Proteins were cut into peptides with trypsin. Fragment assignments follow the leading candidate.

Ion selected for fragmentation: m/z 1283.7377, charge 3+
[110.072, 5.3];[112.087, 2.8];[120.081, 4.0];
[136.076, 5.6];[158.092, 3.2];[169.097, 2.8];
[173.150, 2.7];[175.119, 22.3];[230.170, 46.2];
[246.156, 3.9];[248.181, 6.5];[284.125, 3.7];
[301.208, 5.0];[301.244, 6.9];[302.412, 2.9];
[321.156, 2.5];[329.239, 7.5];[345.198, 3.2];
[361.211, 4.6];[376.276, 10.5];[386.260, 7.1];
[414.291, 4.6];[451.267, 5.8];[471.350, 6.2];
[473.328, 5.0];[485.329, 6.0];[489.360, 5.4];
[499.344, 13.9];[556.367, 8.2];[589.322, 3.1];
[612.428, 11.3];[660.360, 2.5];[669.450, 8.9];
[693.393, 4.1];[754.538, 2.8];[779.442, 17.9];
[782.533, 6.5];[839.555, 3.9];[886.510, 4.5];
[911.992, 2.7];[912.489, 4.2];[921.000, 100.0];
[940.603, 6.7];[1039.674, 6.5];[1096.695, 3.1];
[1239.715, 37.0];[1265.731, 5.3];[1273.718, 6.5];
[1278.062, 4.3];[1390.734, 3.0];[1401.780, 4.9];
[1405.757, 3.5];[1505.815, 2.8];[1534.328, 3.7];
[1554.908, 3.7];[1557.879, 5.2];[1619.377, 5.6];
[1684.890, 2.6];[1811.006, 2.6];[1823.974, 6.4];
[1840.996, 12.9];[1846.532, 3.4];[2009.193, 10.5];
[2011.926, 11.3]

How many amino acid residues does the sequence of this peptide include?
Number of residues: 34.

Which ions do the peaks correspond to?
Imm-R-NH3: 112.087
Imm-Y: 136.076
y1-NH3: 158.092
int. PA: 169.097
y1: 175.119
tag ion: 230.170
int. DPA: 284.125
a1: 301.244
y2-NH3: 321.156
b1: 329.239
b2: 386.260
y3: 451.267
a3: 471.350
b3: 499.344
b4: 612.428
b5: 669.450
y5: 693.393
a6: 754.538
y12²⁺: 779.442
b6: 782.533
b7: 839.555
y15-H2O²⁺: 911.992
y15-NH3²⁺: 912.489
y15²⁺: 921.000
b8: 940.603
b9: 1039.674
b10: 1096.695
y10: 1273.718
p-NH3³⁺: 1278.062
y11: 1401.780
y25²⁺: 1405.757
y27²⁺: 1505.815
y28²⁺: 1534.328
b15: 1554.908
y12: 1557.879
y30²⁺: 1619.377
y15-NH3: 1823.974
y15: 1840.996
b19: 2009.193

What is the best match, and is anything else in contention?
(tmt)-VGLLGLGTVGTGTAQILLDPADRQPLLQELELYR (prob. 0.99)

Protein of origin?
Homoserine dehydrogenase (Synpcc7942_2090, Q31LE9), residues 18 to 51 (shared; other genes: 1).